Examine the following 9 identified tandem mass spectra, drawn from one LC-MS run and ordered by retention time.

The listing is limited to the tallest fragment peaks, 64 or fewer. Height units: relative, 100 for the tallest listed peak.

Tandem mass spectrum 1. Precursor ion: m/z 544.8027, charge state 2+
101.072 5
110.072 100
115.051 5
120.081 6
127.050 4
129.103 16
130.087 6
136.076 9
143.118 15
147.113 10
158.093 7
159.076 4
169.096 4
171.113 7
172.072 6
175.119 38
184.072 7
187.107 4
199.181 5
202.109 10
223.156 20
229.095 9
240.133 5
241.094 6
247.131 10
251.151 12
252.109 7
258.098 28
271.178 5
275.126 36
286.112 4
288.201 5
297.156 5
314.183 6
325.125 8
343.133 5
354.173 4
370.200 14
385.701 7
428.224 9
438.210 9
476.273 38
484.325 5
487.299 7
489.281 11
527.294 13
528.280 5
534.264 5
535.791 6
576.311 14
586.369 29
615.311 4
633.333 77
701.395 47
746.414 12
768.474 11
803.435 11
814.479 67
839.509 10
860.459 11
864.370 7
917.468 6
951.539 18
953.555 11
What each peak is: 175.119 -> y1; 288.201 -> y2; 487.299 -> y4; 586.369 -> y5; 701.395 -> y6; 814.479 -> y7; 951.539 -> y8; 476.273 -> y8^2+; 275.126 -> b2; 158.093 -> y1-NH3; 271.178 -> y2-NH3; 370.200 -> b3-H2O; 247.131 -> a2; 143.118 -> internal-VA-CO; 171.113 -> internal-VA; 223.156 -> internal-HI-CO; 251.151 -> internal-HI; 101.072 -> imm(Q); 110.072 -> imm(H)
Suggested sequence: HHIDVAQIR [99%]

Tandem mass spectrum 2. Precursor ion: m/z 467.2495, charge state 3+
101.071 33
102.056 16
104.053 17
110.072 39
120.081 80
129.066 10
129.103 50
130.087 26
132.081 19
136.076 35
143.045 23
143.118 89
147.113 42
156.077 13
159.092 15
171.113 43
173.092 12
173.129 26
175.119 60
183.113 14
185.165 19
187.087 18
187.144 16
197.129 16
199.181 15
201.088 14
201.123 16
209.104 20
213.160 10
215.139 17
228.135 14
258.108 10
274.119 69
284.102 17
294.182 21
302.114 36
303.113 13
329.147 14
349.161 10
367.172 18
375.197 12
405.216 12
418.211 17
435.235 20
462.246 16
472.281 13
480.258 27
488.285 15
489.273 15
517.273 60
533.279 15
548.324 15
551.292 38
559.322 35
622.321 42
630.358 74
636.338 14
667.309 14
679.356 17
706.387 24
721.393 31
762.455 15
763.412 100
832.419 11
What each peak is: 147.113 -> y1; 294.182 -> y2; 622.321 -> y5; 721.393 -> y6; 209.104 -> b2; 367.172 -> b4; 480.258 -> b5; 551.292 -> b6; 679.356 -> b7; 129.103 -> y1-H2O; 130.087 -> y1-NH3; 405.216 -> y3-NH3; 349.161 -> b4-H2O; 462.246 -> b5-H2O; 533.279 -> b6-H2O; 329.147 -> internal-AEQ; 101.071 -> imm(Q); 102.056 -> imm(E); 110.072 -> imm(H); 120.081 -> imm(F)
Suggested sequence: AHGTIAQVAEQFK [99%]

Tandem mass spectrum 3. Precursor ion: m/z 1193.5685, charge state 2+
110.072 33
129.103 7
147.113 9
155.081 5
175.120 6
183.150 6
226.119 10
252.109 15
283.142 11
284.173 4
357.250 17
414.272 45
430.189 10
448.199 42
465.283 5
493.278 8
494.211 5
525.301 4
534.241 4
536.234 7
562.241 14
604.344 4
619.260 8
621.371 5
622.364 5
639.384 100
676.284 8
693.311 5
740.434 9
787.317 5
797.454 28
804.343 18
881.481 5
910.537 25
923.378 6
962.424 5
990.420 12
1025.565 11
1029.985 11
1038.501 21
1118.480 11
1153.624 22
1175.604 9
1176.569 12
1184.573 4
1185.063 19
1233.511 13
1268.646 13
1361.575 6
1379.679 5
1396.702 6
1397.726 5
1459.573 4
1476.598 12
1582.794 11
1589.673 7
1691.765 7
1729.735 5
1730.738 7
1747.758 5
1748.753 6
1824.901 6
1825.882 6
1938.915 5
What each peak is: 147.113 -> y1; 357.250 -> y3; 414.272 -> y4; 639.384 -> y6; 740.434 -> y7; 797.454 -> y8; 910.537 -> y9; 1025.565 -> y10; 1153.624 -> y12; 1268.646 -> y13; 1396.702 -> y14; 1582.794 -> y15; 1824.901 -> y18; 1938.915 -> y19; 1038.501 -> y20^2+; 448.199 -> b3; 562.241 -> b4; 619.260 -> b5; 676.284 -> b6; 804.343 -> b7; 990.420 -> b8; 1118.480 -> b9; 1233.511 -> b10; 1361.575 -> b12; 1476.598 -> b13; 1589.673 -> b14; 1747.758 -> b16; 129.103 -> y1-H2O; 525.301 -> y5-NH3; 622.364 -> y6-NH3; 1379.679 -> y14-NH3; 1029.985 -> y20-NH3^2+; 430.189 -> b3-H2O; 787.317 -> b7-NH3; 1459.573 -> b13-NH3; 1729.735 -> b16-H2O; 1730.738 -> b16-NH3; 283.142 -> a2; 962.424 -> a8; 1184.573 -> precursor-H2O^2+; 1185.063 -> precursor-NH3^2+; 155.081 -> internal-GP; 226.119 -> internal-PQ; 252.109 -> internal-HN; 493.278 -> internal-PQGPI; 110.072 -> imm(H); 1748.753 -> b16 iso1
Suggested sequence: YFHNGGQWQDGADIGTPQGPIK [99%]

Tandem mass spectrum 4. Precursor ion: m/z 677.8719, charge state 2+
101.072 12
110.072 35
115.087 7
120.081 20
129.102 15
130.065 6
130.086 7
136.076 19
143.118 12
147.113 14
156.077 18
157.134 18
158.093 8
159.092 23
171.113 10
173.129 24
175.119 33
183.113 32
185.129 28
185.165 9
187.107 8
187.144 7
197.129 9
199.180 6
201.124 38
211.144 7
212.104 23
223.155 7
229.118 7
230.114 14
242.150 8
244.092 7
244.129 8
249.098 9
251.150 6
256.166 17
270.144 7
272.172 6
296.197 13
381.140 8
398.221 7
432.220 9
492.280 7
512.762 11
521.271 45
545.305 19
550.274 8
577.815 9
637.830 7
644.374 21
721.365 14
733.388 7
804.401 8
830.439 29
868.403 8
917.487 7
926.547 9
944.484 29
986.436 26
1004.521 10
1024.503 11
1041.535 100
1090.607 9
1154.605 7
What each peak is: 175.119 -> y1; 432.220 -> y3; 545.305 -> y4; 644.374 -> y5; 830.439 -> y7; 944.484 -> y8; 1041.535 -> y9; 521.271 -> y9^2+; 577.815 -> y10^2+; 201.124 -> b2; 158.093 -> y1-NH3; 1024.503 -> y9-NH3; 512.762 -> y9-NH3^2+; 183.113 -> b2-H2O; 296.197 -> b3-H2O; 173.129 -> a2; 211.144 -> internal-LP; 212.104 -> internal-PN; 229.118 -> internal-EV; 242.150 -> internal-LQ; 101.072 -> imm(Q)
Suggested sequence: VTLPNGEVLQER [99%]

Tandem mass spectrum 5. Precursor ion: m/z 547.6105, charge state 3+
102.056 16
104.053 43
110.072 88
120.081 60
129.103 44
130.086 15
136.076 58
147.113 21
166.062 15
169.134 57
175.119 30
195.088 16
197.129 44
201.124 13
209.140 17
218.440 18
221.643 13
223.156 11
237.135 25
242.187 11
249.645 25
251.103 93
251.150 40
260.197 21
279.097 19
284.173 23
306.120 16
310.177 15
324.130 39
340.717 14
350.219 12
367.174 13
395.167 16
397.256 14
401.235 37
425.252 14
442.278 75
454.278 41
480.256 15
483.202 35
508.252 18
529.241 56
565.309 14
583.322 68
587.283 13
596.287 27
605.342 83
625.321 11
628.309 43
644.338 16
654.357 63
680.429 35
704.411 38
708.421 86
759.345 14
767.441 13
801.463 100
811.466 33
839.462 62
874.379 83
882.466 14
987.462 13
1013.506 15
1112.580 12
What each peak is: 147.113 -> y1; 260.197 -> y2; 397.256 -> y3; 454.278 -> y4; 583.322 -> y5; 654.357 -> y6; 767.441 -> y7; 882.466 -> y8; 1013.506 -> y9; 1112.580 -> y10; 625.321 -> y11^2+; 279.097 -> b2; 529.241 -> b4; 628.309 -> b5; 759.345 -> b6; 874.379 -> b7; 987.462 -> b8; 129.103 -> y1-H2O; 130.086 -> y1-NH3; 242.187 -> y2-H2O; 565.309 -> y5-H2O; 251.103 -> a2; 306.120 -> internal-EGH-H2O; 324.130 -> internal-EGH; 350.219 -> internal-IHV; 395.167 -> internal-AEGH; 483.202 -> internal-HVMD; 102.056 -> imm(E); 104.053 -> imm(M); 110.072 -> imm(H); 136.076 -> imm(Y)
Suggested sequence: DYIHVMDLAEGHLK [99%]

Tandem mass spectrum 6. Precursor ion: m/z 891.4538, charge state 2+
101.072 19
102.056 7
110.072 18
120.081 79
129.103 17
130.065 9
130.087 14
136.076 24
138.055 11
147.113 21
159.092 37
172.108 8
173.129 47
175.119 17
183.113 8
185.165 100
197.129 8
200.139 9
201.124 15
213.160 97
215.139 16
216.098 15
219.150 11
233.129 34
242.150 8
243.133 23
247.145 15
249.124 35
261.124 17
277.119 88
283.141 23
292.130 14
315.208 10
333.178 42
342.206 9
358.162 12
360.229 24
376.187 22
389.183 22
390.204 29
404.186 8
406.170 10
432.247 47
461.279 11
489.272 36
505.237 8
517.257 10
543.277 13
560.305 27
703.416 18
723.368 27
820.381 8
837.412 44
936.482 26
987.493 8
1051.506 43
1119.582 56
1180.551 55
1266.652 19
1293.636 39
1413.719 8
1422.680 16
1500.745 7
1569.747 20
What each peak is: 147.113 -> y1; 333.178 -> y3; 432.247 -> y4; 560.305 -> y5; 723.368 -> y6; 837.412 -> y7; 936.482 -> y8; 1051.506 -> y9; 1180.551 -> y10; 1293.636 -> y11; 1422.680 -> y12; 1569.747 -> y13; 213.160 -> b2; 360.229 -> b3; 489.272 -> b4; 129.103 -> y1-H2O; 130.087 -> y1-NH3; 543.277 -> y5-NH3; 820.381 -> y7-NH3; 517.257 -> y9-H2O^2+; 185.165 -> a2; 461.279 -> a4; 215.139 -> internal-EL-CO; 219.150 -> internal-VF-CO; 243.133 -> internal-EL; 247.145 -> internal-VF; 249.124 -> internal-FE-CO; 277.119 -> internal-FE; 292.130 -> internal-YQ; 358.162 -> internal-LED; 376.187 -> internal-VFE; 390.204 -> internal-FEL; 406.170 -> internal-NYQ; 101.072 -> imm(Q); 102.056 -> imm(E); 120.081 -> imm(F); 136.076 -> imm(Y)
Suggested sequence: IVFELEDVNYQVGEK [99%]

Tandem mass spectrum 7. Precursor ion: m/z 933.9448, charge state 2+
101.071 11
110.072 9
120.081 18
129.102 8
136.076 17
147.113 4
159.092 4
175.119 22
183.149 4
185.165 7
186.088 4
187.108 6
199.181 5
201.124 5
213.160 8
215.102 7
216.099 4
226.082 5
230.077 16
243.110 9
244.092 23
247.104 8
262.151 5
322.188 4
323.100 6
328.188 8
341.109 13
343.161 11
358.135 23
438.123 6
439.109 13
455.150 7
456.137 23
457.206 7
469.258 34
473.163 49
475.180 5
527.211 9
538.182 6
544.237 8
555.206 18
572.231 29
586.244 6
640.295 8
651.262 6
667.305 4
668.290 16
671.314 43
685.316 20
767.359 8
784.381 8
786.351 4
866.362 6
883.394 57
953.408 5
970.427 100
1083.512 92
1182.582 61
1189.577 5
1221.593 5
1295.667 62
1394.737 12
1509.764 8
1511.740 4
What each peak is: 175.119 -> y1; 322.188 -> y2; 469.258 -> y3; 671.314 -> y5; 883.394 -> y7; 970.427 -> y8; 1083.512 -> y9; 1182.582 -> y10; 1295.667 -> y11; 1394.737 -> y12; 1509.764 -> y13; 230.077 -> b2; 358.135 -> b3; 473.163 -> b4; 572.231 -> b5; 685.316 -> b6; 784.381 -> b7; 866.362 -> y7-NH3; 953.408 -> y8-NH3; 341.109 -> b3-NH3; 455.150 -> b4-H2O; 456.137 -> b4-NH3; 555.206 -> b5-NH3; 667.305 -> b6-H2O; 668.290 -> b6-NH3; 767.359 -> b7-NH3; 544.237 -> a5; 185.165 -> internal-VL-CO; 187.108 -> internal-DV-CO; 201.124 -> internal-LS; 213.160 -> internal-VL; 215.102 -> internal-DV; 216.099 -> internal-QD-CO; 243.110 -> internal-NQ; 244.092 -> internal-QD; 328.188 -> internal-DVL; 343.161 -> internal-QDV; 457.206 -> internal-NQDV; 101.071 -> imm(Q); 120.081 -> imm(F)
Suggested sequence: DNQDVLVLSPDSDFFR [99%]

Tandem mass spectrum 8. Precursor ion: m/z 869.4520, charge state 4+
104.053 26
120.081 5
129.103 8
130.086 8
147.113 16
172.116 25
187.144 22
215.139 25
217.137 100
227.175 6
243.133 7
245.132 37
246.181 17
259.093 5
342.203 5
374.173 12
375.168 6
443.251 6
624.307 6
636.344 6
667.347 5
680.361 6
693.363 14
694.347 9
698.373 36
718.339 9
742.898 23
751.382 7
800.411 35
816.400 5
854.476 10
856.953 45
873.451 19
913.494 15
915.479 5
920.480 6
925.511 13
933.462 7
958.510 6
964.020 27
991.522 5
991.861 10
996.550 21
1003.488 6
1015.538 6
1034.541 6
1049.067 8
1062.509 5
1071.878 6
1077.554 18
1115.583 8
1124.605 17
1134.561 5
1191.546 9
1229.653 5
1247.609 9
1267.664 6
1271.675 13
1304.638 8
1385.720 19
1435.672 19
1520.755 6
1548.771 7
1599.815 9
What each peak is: 147.113 -> y1; 246.181 -> y2; 698.373 -> y6; 854.476 -> y7; 925.511 -> y8; 996.550 -> y9; 1124.605 -> y10; 1271.675 -> y11; 636.344 -> y11^2+; 1385.720 -> y12; 693.363 -> y12^2+; 742.898 -> y13^2+; 1599.815 -> y14; 800.411 -> y14^2+; 856.953 -> y15^2+; 913.494 -> y16^2+; 964.020 -> y17^2+; 1049.067 -> y19^2+; 991.522 -> y26^3+; 1034.541 -> y27^3+; 1077.554 -> y28^3+; 245.132 -> b2; 374.173 -> b3; 873.451 -> b7; 1247.609 -> b10; 624.307 -> b10^2+; 1435.672 -> b12; 718.339 -> b12^2+; 129.103 -> y1-H2O; 130.086 -> y1-NH3; 680.361 -> y6-H2O; 816.400 -> b14-H2O^2+; 217.137 -> a2; 187.144 -> internal-TI-CO; 215.139 -> internal-TI; 227.175 -> internal-LL; 243.133 -> internal-LE; 259.093 -> internal-EE; 342.203 -> internal-LLD; 375.168 -> internal-PYN; 443.251 -> internal-TLLD; 104.053 -> imm(M); 120.081 -> imm(F); 991.861 -> y26^3+ iso1
Suggested sequence: MLEETIRPYNMGITLLDVNFQAARPPEEVK [99%]

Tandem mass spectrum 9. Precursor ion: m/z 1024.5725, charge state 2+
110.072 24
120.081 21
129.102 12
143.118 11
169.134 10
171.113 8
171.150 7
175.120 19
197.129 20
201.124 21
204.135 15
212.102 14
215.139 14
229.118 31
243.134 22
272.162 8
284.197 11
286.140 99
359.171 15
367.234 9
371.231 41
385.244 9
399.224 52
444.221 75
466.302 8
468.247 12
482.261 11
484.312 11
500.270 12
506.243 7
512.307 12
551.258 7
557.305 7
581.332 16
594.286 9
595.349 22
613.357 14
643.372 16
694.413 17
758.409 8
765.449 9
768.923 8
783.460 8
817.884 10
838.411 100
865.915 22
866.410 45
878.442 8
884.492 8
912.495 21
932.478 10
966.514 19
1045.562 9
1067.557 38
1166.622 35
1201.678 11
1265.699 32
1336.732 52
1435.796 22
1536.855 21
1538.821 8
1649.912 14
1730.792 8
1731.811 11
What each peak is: 204.135 -> y2; 594.286 -> y5; 838.411 -> y7; 966.514 -> y8; 1067.557 -> y9; 1166.622 -> y10; 1265.699 -> y11; 1336.732 -> y12; 1435.796 -> y13; 1536.855 -> y14; 768.923 -> y14^2+; 1649.912 -> y15; 229.118 -> b2; 286.140 -> b3; 399.224 -> b4; 512.307 -> b5; 613.357 -> b6; 783.460 -> b8; 129.102 -> y1-H2O; 595.349 -> b6-H2O; 694.413 -> b7-H2O; 765.449 -> b8-H2O; 201.124 -> a2; 371.231 -> a4; 484.312 -> a5; 143.118 -> internal-LG-CO; 171.113 -> internal-LG; 197.129 -> internal-LT-H2O; 215.139 -> internal-LT; 272.162 -> internal-TVA; 284.197 -> internal-LGI; 359.171 -> internal-PFN; 385.244 -> internal-GILT; 506.243 -> internal-PFNF; 120.081 -> imm(F)
Suggested sequence: DLGILTVAVVTKPFNFEGK [99%]

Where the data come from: Digest: trypsin. The mass spectrometer used for acquisition was Q Exactive.